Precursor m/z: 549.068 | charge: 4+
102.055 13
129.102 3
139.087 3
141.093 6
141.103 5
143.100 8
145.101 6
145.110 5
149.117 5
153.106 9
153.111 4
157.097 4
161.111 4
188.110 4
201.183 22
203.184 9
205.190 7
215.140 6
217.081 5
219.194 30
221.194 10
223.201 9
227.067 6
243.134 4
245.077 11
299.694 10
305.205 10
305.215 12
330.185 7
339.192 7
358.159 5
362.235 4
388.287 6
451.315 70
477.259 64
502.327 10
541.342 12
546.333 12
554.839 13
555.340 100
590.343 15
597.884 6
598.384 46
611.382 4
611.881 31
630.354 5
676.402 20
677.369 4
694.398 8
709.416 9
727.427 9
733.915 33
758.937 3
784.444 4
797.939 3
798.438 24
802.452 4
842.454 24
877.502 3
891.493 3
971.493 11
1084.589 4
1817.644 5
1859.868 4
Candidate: [iTRAQ8plex]-GDISK[iTRAQ8plex]LEDEFK[iTRAQ8plex] [near certain]
Formula: C77[13C]21H161N22[15N]3O30 | Backbone bonds with an ion: 10 of 10 | Precursor neutral mass: 2192.243 Da | Residues whose order the peaks leave open: none
Fragment matches: 102.055 = imm E, 215.140 = internal-LE-28, 217.081 = internal-ED-28, 227.067 = internal-ED-18, 243.134 = internal-LE, 245.077 = internal-ED, 299.694 = y2^2, 305.215 = whole tag, 358.159 = internal-LED, 362.235 = b1, 451.315 = y1, 477.259 = b2, 546.333 = b5-18^2, 555.340 = b5^2, 590.343 = b3, 598.384 = y2, 611.881 = b6^2, 676.402 = b7^2, 677.369 = b4, 709.416 = y3-18, 727.427 = y3, 733.915 = b8^2, 758.937 = y7^2, 798.438 = b9^2, 802.452 = y8^2, 842.454 = y4, 971.493 = y5, 1084.589 = y6

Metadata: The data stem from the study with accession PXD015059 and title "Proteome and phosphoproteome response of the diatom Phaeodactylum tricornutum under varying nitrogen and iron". The sample was sourced from Phaeodactylum tricornutum. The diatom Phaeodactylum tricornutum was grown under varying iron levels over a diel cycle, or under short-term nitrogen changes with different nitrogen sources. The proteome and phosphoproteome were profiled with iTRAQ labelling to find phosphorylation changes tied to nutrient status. The peptides were measured on LTQ Orbitrap Velos.